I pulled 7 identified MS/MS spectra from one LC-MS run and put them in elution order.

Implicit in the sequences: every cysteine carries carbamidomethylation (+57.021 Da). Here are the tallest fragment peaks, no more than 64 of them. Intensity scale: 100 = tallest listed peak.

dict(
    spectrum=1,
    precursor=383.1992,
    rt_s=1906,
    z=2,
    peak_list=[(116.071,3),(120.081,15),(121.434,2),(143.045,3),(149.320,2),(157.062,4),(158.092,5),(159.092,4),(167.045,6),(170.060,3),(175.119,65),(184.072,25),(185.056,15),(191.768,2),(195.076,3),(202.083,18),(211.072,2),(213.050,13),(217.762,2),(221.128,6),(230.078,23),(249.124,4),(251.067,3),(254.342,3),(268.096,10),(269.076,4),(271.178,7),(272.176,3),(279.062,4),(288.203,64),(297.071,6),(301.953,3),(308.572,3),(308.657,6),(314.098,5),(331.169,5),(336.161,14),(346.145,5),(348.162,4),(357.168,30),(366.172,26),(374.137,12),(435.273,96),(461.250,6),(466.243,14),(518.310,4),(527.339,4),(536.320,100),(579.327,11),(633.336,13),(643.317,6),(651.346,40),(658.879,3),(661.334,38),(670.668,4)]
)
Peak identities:
y1 +R	175.12
y2 +L	288.20
y3 +F	435.27
y4 +T	536.32
y5 +D	651.35
b2 +ND	230.08
y1-17	158.09
y2-17	271.18
y4-18	518.31
y5-18	633.34
b2-17	213.05
b3-17	314.10
a2	202.08
internal-TF-28	221.13
internal-TF	249.12
imm F	120.08
Peptide matches:
- NDTFLR (99%)

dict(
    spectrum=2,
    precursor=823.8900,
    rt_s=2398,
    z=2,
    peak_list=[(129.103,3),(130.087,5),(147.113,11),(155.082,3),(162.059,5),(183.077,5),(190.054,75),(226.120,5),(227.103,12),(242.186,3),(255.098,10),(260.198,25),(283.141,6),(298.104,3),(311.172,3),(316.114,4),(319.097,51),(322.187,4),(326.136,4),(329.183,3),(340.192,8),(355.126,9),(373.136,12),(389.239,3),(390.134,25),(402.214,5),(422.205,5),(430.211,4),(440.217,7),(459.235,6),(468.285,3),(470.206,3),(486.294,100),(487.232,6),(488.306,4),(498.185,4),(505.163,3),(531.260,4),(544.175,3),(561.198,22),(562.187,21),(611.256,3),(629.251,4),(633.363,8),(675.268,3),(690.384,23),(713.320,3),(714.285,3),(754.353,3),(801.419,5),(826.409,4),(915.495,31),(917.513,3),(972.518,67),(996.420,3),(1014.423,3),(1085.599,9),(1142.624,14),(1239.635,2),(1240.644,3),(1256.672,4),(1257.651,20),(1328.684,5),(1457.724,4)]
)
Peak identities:
y1 +K	147.11
y2 +L	260.20
y3 +E	389.24
y4 +P	486.29
y5 +F	633.36
y6 +G	690.38
y8 +PQ	915.50
y9 +G	972.52
y10 +L	1085.60
y11 +G	1142.62
y12 +N	1256.67
y1-18	129.10
y1-17	130.09
y2-18	242.19
y4-18	468.29
y7-17	801.42
y12-17	1239.64
b7-18	714.29
b10-18	996.42
internal-GP	155.08
internal-PQ	226.12
internal-PE	227.10
internal-GPQ	283.14
internal-PQGF	430.21
y12-17 iso1	1240.64
Peptide matches:
- [+43.0058]-M[+15.9949]EANGLGPQGFPELK (90%)

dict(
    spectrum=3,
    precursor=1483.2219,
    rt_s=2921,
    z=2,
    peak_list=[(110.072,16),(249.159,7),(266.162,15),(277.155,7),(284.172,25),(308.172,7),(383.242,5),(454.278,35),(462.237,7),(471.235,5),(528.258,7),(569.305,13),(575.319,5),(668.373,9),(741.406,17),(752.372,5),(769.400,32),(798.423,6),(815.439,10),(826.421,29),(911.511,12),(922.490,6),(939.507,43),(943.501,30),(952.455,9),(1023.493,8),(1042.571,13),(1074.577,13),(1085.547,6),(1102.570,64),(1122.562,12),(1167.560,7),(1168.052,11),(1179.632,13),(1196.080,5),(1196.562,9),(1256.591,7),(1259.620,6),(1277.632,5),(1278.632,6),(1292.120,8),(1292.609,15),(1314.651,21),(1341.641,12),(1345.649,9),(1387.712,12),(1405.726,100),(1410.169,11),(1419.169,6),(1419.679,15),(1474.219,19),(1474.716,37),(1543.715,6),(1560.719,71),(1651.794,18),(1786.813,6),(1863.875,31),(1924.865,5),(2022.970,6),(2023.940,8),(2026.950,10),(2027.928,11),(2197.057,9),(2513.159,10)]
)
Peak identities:
y2 +HK	284.17
y3 +V	383.24
y4 +A	454.28
y5 +D	569.31
y6 +V	668.37
y7 +F	815.44
y9 +GA	943.50
y10 +V	1042.57
y11 +H	1179.63
y13 +PE	1405.73
y15 +MD	1651.79
y17 +PD	1863.88
y18 +Y	2026.95
y20 +GL	2197.06
y21^2 +H	1167.56
b2 +YI	277.16
b4 +AN	462.24
b5 +L	575.32
b7 +GH	769.40
b8 +G	826.42
b9 +L	939.51
b10 +Y	1102.57
b12 +PD	1314.65
b14 +MD	1560.72
b16 +PE	1786.81
b23^2	1256.59
b25^2 +AV	1341.64
b26^2 +H	1410.17
y2-18	266.16
y7-17	798.42
y13-18	1387.71
b7-17	752.37
b10-17	1085.55
a2	249.16
a7	741.41
a9	911.51
a10	1074.58
parent-18^2	1474.22
parent-17^2	1474.72
internal-LGH	308.17
internal-HGLY	471.24
imm H	110.07
y21^2 iso1	1168.05
Peptide matches:
- YIANLGHGLYPDMDPEHVGAFVDAVHK (99%)

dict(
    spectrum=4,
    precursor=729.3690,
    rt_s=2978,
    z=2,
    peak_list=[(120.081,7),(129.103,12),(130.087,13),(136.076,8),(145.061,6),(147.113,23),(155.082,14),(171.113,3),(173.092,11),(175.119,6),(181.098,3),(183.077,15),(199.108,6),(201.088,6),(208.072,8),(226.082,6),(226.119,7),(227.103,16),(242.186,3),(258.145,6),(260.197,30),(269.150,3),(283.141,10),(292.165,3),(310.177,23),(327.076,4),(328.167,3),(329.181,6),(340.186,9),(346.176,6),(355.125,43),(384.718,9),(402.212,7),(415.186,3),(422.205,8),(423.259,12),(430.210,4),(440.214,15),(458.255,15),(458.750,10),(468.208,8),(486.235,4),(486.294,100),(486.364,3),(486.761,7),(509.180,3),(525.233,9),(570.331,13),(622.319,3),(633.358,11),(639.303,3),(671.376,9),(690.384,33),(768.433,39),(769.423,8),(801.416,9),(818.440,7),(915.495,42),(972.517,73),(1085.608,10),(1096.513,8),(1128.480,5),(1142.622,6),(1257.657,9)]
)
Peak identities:
y1 +K	147.11
y2 +L	260.20
y4 +PE	486.29
y5 +F	633.36
y6 +G	690.38
y7 +Q	818.44
y8 +P	915.50
y8^2	458.26
y9 +G	972.52
y9^2	486.76
y10 +L	1085.61
y11 +G	1142.62
y12 +N[+0.9840]	1257.66
b2 +EA	201.09
y1-18	129.10
y1-17	130.09
y2-18	242.19
y7-17	801.42
b2-18	183.08
b4-18	355.13
b5-18	468.21
b6-18	525.23
a2	173.09
internal-GP	155.08
internal-GL	171.11
internal-PE-28	199.11
internal-PQ	226.12
internal-PE	227.10
internal-GPQ	283.14
internal-PEL	340.19
internal-PQGF	430.21
imm F	120.08
Peptide matches:
- EAN[+0.9840]GLGPQGFPELK (99%)

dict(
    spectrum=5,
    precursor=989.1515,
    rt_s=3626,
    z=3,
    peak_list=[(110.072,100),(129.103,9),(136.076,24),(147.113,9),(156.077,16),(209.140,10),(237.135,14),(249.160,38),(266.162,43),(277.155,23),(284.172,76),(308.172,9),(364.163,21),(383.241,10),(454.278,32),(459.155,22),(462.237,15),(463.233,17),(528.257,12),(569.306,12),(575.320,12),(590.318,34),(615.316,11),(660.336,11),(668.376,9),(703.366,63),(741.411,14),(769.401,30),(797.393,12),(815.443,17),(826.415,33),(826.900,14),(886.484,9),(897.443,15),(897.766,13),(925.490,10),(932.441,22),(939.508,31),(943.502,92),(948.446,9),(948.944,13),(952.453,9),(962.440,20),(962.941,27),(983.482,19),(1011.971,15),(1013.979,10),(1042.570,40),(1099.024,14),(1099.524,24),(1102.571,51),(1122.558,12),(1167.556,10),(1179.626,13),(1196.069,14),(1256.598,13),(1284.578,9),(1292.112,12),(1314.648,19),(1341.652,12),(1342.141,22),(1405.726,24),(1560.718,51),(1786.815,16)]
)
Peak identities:
y1 +K	147.11
y2 +H	284.17
y3 +V	383.24
y4 +A	454.28
y5 +D	569.31
y6 +V	668.38
y7 +F	815.44
y8 +A	886.48
y9 +G	943.50
y10 +V	1042.57
y11 +H	1179.63
y11^2	590.32
y13 +PE	1405.73
y13^2	703.37
y17^2	932.44
y18^2 +Y	1013.98
y20^2 +GL	1099.02
y21^2 +H	1167.56
y22^2 +G	1196.07
b2 +YI	277.16
b4 +AN	462.24
b5 +L	575.32
b7 +GH	769.40
b8 +G	826.42
b9 +L	939.51
b10 +Y	1102.57
b12 +PD	1314.65
b14 +MD	1560.72
b16 +PE	1786.82
b17^2 +H	962.44
b18^2 +V	1011.97
b23^2	1256.60
b24^2 +A	1292.11
y1-18	129.10
y2-18	266.16
y9-18	925.49
b6-17	615.32
a2	249.16
a7	741.41
parent-17^3	983.48
internal-HV-28	209.14
internal-HV	237.14
internal-LGH	308.17
internal-PEH	364.16
internal-PDMD	459.16
internal-PEHV	463.23
imm H	110.07
imm Y	136.08
b17^2 iso1	962.94
y20^2 iso1	1099.52
Peptide matches:
- YIANLGHGLYPDMDPEHVGAFVDAVHK (99%)

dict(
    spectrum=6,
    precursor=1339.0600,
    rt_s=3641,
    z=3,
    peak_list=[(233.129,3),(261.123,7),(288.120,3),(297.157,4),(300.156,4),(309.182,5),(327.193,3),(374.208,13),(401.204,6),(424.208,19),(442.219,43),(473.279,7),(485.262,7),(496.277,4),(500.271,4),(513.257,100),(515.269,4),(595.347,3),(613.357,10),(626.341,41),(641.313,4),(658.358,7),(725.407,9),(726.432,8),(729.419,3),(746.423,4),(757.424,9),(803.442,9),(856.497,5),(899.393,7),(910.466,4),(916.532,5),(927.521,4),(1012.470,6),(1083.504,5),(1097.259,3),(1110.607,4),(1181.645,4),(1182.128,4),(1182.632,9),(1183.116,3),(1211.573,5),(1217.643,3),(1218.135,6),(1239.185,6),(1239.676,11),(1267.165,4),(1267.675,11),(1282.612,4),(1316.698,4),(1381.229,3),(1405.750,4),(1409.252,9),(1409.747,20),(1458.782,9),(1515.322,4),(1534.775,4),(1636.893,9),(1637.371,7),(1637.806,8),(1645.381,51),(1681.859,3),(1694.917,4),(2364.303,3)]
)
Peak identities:
y6	746.42
y7 +G	803.44
y8 +L	916.53
y10 +GH	1110.61
y11 +A	1181.65
y13 +SH	1405.75
y14 +E	1534.78
y15 +F	1681.86
y22^2	1182.13
y23^2 +A	1217.64
y24^2 +V	1267.17
y25^2 +V	1316.70
y27^2 +GQ	1409.25
y28^2 +V	1458.78
y29^2 +L	1515.32
y31^2 +PY	1645.38
y32^2 +V	1694.92
b7	726.43
y31-17^2	1636.89
b5-18	496.28
internal-TDA	288.12
internal-DAL	300.16
internal-PYL	374.21
internal-LTDA	401.20
internal-LVPY	473.28
internal-PYLVGQ	658.36
y22^2 iso1	1182.63
y23^2 iso1	1218.14
y24^2 iso1	1267.68
y27^2 iso1	1409.75
Peptide matches:
- ILTDALVPYLVGQVVAGAQALQLFESHAGHLGPQLFNK (90%)

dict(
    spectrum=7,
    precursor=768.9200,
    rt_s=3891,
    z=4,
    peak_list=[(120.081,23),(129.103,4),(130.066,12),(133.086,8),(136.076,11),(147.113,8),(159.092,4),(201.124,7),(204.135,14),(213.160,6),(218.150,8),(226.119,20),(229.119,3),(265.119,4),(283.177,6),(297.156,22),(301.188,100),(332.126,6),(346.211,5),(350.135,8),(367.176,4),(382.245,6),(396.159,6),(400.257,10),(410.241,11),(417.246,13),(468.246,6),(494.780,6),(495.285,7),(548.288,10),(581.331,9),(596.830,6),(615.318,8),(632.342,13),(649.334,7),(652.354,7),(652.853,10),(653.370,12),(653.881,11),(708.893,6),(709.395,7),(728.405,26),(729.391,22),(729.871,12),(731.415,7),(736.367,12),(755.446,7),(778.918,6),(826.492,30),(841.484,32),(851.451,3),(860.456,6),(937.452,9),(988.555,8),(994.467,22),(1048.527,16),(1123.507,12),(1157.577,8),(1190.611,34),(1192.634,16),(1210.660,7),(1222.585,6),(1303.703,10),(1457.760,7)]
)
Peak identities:
y1 +K	147.11
y2 +G	204.14
y3 +P	301.19
y4 +V	400.26
y6 +TM	632.34
y7 +V	731.42
y8 +E	860.46
y10 +GM	1048.53
y14	1457.76
y14^2	729.39
y15^2 +V	778.92
b6	615.32
b7 +I	728.41
b8 +I	841.48
b9 +F	988.56
b11 +SD	1190.61
b12 +I	1303.70
y1-18	129.10
y3-18	283.18
y4-18	382.25
internal-VT	201.12
internal-LV	213.16
internal-PQ	226.12
internal-LD	229.12
internal-PQA	297.16
internal-FSD-18	332.13
internal-FSD	350.14
internal-PQAL	410.24
internal-PLDAA	468.25
internal-PLDAAI	581.33
imm F	120.08
Peptide matches:
- FPLDAAIIFSDILVVPQALGMEVTMVPGK isolated at M+1 (90%)

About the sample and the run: The material is from Homo sapiens. Proteins were cut into peptides with trypsin. The data were collected using HCD fragmentation.